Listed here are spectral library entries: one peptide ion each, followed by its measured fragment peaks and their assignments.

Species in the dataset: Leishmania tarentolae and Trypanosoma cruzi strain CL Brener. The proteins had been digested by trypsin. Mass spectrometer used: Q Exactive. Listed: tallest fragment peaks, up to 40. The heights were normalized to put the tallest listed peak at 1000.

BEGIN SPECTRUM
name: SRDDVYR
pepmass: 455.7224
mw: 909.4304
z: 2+
  70.066	292
  71.086	419
  72.082	139 imm(V)
  85.102	218
  105.034	331
  112.088	203 imm(R-NH3)
  113.071	108
  115.087	137
  136.076	563 imm(Y)
  158.093	372 y1-NH3
  175.120	1000 y1
  177.975	163
  185.093	104
  227.114	373 b2-NH3
  244.141	174 b2
  262.152	115
  311.903	122
  318.794	148
  321.155	205 y2-NH3
  324.979	171
  329.912	469
  336.804	123
  338.183	152 y2
  342.990	358
  359.167	153 b3
  363.791	144
  381.801	128
  399.742	128
  402.211	134
  403.692	220 y6-NH3++
  417.754	188
  437.253	758 y3
  440.718	112
  446.717	129 parent-H2O++
  447.210	303 parent-NH3++
  474.195	887 b4
  552.283	188 y4
  573.264	481 b5
  667.305	472 y5
  736.329	169 b6
END SPECTRUM
Confidence: confident

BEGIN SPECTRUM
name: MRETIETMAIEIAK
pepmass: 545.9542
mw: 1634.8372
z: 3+
  120.081	286
  123.044	93
  129.103	142 y1-H2O
  133.086	268
  157.097	89
  157.134	125
  205.101	107
  210.026	442
  218.151	265 y2
  243.134	121 int. IE
  263.946	111
  265.960	435
  314.173	138 int. AIE
  318.793	480
  331.236	248 y3
  336.804	813
  338.805	86
  412.839	117
  449.727	271
  460.279	319 y4
  469.955	239
  470.950	103
  501.768	113
  502.058	238
  507.781	302
  518.057	115
  518.244	315 b4
  518.773	360
  565.276	117
  573.362	258 y5
  603.330	218 a5
  631.326	317 b5
  644.401	1000 y6
  712.344	95
  760.367	482 b6
  775.440	297 y7
  843.403	445 b7-H2O
  861.416	254 b7
  876.494	123 y8
  992.455	108 b8
END SPECTRUM
Confidence: confident

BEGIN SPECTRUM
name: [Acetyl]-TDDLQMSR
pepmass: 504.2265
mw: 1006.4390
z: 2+
  70.066	83
  71.086	164
  74.061	720 imm(T)
  85.011	166
  85.102	128
  86.097	632 imm(L/I)
  88.040	355 imm(D)
  105.034	132
  116.071	337 a1
  126.055	248
  144.066	760 b1
  160.043	104
  167.056	105
  175.119	266 y1
  178.053	53
  203.066	180 int. DD-CO
  205.957	121
  231.061	311 int. DD
  241.081	412 b2-H2O
  245.125	95 y2-NH3
  262.150	368 y2
  265.960	107
  293.045	386
  299.061	167
  300.062	192
  317.937	92
  356.109	134 b3-H2O
  365.940	105
  374.119	381 b3
  393.191	719 y3
  413.069	146
  416.039	99
  441.942	358
  443.940	196
  521.249	1000 y4
  579.270	145
  634.334	582 y5
  749.357	282 y6
  750.372	89
  864.389	386 y7
END SPECTRUM
Confidence: confident

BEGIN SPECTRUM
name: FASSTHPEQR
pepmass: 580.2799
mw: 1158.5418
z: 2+
  85.102	130
  105.034	609
  120.082	476 imm(F)
  123.045	143
  167.057	75
  191.119	261 a2
  211.976	105
  219.114	252 b2
  303.179	127 y2
  318.794	153
  333.669	111 y5++
  336.804	428
  363.790	116
  381.802	149
  452.226	543
  453.734	109
  471.226	149 y8++
  478.755	90
  506.748	125 y9++
  529.276	1000 y4
  563.294	246
  631.283	87 b6
  666.336	284 y5
  767.379	121 y6
  854.406	154 y7
  899.562	84
  941.439	324 y8
END SPECTRUM
Confidence: confident

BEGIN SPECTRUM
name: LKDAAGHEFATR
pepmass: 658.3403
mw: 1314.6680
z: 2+
  105.034	98
  129.103	1000
  160.043	80
  170.916	48
  175.120	66 y1
  178.054	184
  205.959	72
  210.026	577
  211.978	57
  242.188	192 b2
  251.053	105
  277.951	57
  304.971	56
  317.980	288
  318.793	96
  318.965	84
  322.984	202
  336.804	102
  343.165	58
  357.218	68 b3
  385.901	62
  433.906	60
  434.910	195
  452.923	341
  476.922	80
  494.273	99 y4
  537.749	368 y10++
  601.799	233 y11++
  611.960	255
  623.317	60 y5
  640.098	91
  796.545	193
  817.398	441 y7
  888.442	358 y8
  959.466	327 y9
  1074.498	746 y10
END SPECTRUM
Confidence: confident